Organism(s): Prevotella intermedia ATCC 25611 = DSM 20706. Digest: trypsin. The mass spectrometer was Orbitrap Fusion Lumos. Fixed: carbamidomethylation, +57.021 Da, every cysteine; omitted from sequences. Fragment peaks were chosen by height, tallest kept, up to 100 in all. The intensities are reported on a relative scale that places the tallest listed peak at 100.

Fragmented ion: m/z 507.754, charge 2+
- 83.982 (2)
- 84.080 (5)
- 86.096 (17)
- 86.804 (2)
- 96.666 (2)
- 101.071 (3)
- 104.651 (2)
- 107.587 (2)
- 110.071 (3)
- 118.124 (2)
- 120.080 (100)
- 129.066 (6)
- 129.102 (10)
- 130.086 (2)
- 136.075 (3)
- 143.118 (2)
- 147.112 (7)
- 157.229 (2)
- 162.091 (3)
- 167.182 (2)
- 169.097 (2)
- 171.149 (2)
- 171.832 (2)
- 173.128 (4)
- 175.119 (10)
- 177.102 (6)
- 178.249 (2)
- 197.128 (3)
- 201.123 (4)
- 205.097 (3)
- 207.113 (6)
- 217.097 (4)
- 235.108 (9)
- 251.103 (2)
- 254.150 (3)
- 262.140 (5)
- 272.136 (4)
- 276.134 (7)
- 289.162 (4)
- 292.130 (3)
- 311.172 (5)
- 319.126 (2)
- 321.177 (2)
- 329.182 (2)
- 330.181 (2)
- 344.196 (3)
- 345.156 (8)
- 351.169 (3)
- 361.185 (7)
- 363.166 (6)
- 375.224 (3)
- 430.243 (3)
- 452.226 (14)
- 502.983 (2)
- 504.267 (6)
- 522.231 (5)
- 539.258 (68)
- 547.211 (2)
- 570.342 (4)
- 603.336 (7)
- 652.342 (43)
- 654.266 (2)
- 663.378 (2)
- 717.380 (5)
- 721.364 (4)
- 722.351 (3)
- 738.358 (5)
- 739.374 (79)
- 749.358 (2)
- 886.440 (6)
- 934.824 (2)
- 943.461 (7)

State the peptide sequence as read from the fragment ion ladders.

The neutral mass is 1013.493 Da for the 2+ precursor at m/z 507.754.

y ions read from the C-terminal end; the starting point is water plus a proton (19.018):
y1 175.119: +156.101 = R
y2 289.162: +114.043 = N
y3 452.226: +163.064 = Y
y4 539.258: +87.032 = S
y5 652.342: +113.084 = L/I
y6 739.374: +87.032 = S
y7 886.440: +147.066 = F
y8 943.461: +57.021 = G
Last y ion to MH+: 71.04 = A

b ions, from the N-terminus, starting at a proton (1.007):
b 129.066: +128.059 = a gap that fits Q, or A + G (order open)
b 276.134: +147.068 = F
b 363.166: +87.032 = S

The peptide matched here is AGFSLSYNR; its mass is calculated as 1013.493 Da. The ladders do not distinguish L from I.

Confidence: confident, 99%
Ions assigned: 175.119 -> y(1), 289.162 -> y(2), 452.226 -> y(3), 539.258 -> y(4), 652.342 -> y(5), 739.374 -> y(6), 886.440 -> y(7), 943.461 -> y(8), 129.066 -> b(2), 276.134 -> b(3), 363.166 -> b(4), 272.136 -> y(2)-NH3, 522.231 -> y(4)-NH3, 721.364 -> y(6)-H2O, 722.351 -> y(6)-NH3, 361.185 -> y(6)-H2O²⁺, 345.156 -> b(4)-H2O, 101.071 -> a(2), 173.128 -> internal SL-CO, 177.102 -> internal GF-CO, 201.123 -> internal SL, 205.097 -> internal GF, 207.113 -> internal FS-CO, 217.097 -> internal FS-H2O, 235.108 -> internal FS, 251.103 -> internal SY, 292.130 -> internal GFS, 86.096 -> imm. L/I, 120.080 -> imm. F, 136.075 -> imm. Y